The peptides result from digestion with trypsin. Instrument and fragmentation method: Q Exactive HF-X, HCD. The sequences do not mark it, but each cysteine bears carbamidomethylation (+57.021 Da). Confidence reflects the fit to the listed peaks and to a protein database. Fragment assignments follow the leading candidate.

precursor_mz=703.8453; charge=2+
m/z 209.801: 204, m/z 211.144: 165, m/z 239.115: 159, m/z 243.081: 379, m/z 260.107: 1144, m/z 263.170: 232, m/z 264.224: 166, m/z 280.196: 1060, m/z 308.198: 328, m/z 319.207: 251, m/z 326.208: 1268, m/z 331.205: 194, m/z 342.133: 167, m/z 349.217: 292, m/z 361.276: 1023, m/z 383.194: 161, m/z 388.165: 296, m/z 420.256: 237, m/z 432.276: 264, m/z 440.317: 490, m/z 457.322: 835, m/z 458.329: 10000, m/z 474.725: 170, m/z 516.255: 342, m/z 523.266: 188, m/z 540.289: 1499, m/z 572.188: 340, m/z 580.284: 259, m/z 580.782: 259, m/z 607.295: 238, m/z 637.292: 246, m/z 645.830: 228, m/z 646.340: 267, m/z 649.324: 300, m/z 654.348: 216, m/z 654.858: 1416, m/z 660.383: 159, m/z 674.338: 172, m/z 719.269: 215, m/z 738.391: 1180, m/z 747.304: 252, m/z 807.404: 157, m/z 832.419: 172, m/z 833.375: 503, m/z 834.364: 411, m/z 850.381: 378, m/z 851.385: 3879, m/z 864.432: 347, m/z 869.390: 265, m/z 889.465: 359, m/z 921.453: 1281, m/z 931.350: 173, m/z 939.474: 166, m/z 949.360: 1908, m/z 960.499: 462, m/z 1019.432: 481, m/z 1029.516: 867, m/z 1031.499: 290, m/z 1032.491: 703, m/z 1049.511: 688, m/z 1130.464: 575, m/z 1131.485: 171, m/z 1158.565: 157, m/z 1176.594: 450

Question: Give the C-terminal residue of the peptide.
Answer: Lysine (K)

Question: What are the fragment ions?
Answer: y2 264.22, y3 361.28, y4 458.33, y6 660.38, y9 889.47, y10 960.50, b2 280.20, b7 747.30, b9 949.36, y4-H2O 440.32, y11-H3PO4 1029.52, y12-H3PO4 1176.59, b2-NH3 263.17, b3-H3PO4 349.22, b4-H3PO4 420.26, b7-H3PO4 649.32, b9-H3PO4 851.39, b9-H2O 931.35, b10-H3PO4++ 474.73, b12-H3PO4 1158.57, prec-H3PO4++ 654.86, internal PL 211.14, internal PPL 308.20

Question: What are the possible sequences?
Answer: K(+4)FS(ph)AGGDSDPPLK(+4), almost certain, 99%

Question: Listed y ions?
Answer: y2, y3, y4, y6, y9 and y10.